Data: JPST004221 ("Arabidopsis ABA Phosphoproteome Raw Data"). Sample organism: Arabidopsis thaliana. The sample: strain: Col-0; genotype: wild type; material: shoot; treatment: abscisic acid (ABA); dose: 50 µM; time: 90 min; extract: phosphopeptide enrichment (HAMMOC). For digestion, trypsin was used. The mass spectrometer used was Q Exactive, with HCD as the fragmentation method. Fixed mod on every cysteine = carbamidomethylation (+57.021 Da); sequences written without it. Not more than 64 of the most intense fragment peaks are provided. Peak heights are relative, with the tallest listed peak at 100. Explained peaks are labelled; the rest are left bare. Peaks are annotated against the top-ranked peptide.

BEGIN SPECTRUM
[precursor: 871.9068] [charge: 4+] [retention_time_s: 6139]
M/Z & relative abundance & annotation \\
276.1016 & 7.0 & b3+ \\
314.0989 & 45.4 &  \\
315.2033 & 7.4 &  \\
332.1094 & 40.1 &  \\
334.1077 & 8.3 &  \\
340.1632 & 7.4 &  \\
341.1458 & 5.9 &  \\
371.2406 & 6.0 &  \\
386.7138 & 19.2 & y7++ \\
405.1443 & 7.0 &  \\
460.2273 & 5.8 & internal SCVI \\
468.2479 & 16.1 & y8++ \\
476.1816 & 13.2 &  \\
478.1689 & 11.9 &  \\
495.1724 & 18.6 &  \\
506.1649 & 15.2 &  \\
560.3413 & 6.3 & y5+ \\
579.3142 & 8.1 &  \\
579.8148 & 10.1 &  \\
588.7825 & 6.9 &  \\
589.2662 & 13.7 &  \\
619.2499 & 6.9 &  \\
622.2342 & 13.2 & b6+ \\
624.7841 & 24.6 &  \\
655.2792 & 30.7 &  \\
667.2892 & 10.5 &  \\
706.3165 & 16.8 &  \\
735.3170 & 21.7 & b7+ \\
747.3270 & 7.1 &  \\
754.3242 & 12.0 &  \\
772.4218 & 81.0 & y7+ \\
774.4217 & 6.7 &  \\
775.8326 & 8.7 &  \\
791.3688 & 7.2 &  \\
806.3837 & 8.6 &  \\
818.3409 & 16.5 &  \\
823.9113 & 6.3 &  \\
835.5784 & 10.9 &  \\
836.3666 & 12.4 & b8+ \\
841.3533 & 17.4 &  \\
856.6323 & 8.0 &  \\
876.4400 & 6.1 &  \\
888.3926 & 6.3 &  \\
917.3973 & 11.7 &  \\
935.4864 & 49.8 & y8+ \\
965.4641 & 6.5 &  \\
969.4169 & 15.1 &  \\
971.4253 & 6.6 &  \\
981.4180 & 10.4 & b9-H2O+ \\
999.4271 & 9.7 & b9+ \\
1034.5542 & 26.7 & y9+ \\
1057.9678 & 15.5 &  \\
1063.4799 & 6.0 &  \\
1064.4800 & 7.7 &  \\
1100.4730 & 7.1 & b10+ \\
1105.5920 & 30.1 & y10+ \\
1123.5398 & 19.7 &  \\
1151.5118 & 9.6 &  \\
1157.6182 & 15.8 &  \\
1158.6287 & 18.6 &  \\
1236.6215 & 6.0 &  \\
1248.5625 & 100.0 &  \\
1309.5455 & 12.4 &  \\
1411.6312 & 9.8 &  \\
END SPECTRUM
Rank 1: AGM[Oxidation]SCVITYTSSTSDQNFNDAIAVYPDLSNVK
Confidence: 0.90
Modifications: oxidation on M3; Share of listed intensity explained: 31%; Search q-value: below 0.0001; Protein: Haloacid dehalogenase-like hydrolase domain-containing protein At4g39970 (At4g39970, Q680K2); Protein positions: 270-301; Protein's organism: Arabidopsis thaliana; Neutral mass: 3483.598 Da; Order not shown by the fragments: A1-M3, S4-V6, S11-I22, P26-D27, L28-K32